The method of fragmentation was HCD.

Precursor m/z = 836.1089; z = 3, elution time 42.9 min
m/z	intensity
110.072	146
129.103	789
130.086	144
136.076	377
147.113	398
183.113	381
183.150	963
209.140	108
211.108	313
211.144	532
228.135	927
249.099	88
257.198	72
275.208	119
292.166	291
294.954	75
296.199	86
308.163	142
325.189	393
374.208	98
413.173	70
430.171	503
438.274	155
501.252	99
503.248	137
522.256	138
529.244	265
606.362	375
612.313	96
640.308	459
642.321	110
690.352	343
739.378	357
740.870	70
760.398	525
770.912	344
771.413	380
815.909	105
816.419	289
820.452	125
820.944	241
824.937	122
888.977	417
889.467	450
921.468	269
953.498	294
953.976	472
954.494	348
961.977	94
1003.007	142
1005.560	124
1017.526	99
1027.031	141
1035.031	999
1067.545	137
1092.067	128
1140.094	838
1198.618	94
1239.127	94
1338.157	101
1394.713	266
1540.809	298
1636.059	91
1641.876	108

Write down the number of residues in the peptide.
A total of 21 residues.

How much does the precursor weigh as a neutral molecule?
Evaluating 3 × (m/z − 1.00728) gives 2505.305 Da.

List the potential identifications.
INPIYEHVGYTTLNREPAYKK
Posterior probability: 99%

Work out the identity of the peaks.
110.07 is Imm-H, 129.10 is y1-H2O, 130.09 is y1-NH3, 136.08 is Imm-Y, 147.11 is y1, 211.11 is b2-NH3, 228.14 is b2, 257.20 is y2-H2O, 275.21 is y2, 308.16 is b3-NH3, 325.19 is b3, 374.21 is int(PIY), 430.17 is int(YEH), 438.27 is b4, 503.25 is int(PIYE), 529.24 is int(YEHV), 606.36 is y5, 640.31 is int(PIYEH), 739.38 is int(PIYEHV), 760.40 is y19 3+, 770.91 is y13 2+, 771.41 is y13 2+ 13C, 820.45 is y14 2+, 888.98 is y15 2+, 953.50 is y16 2+, 1005.56 is y8, 1035.03 is b18 2+, 1140.09 is y19 2+, 1540.81 is y13